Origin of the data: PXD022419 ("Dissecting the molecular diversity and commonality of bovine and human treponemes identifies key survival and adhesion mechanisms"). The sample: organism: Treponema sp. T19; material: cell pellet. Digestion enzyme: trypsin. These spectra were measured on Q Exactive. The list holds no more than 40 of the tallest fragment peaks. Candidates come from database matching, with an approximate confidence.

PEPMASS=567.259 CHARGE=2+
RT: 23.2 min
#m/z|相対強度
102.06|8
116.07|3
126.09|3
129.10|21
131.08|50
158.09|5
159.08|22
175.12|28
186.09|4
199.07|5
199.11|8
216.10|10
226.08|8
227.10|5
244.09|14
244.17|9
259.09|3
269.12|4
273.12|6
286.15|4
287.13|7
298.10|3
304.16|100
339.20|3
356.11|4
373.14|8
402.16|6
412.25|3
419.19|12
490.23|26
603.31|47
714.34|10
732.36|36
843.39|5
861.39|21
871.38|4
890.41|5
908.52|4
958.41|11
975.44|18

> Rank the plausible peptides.
SANEELADER
Assignment confidence: firm, 99%

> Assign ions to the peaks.
ion	m/z
imm. E	102.06
a_2	131.08
y_1-NH3	158.09
b_2	159.08
y_1	175.12
int(AN)	186.09
int(NE-CO)	216.10
int(NE-H2O)	226.08
int(NE)	244.09
int(EE)	259.09
b_3	273.12
y_2-H2O	286.15
y_2-NH3	287.13
y_2	304.16
int(NEE)	373.14
b_4	402.16
y_3	419.19
y_4	490.23
y_5	603.31
y_6-H2O	714.34
y_6	732.36
y_7-H2O	843.39
y_7	861.39
y_8-NH3	958.41
y_8	975.44

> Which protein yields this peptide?
Cyclic nucleotide-binding domain-containing protein (HMPREF9195_01878, A0AA87TG03, Treponema medium), residues 147 to 156.

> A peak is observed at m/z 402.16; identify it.
The m/z 402.16 peak is b_4, meaning the first 4 residues (SANE), charge 1+.

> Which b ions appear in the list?
b2, b3 and b4.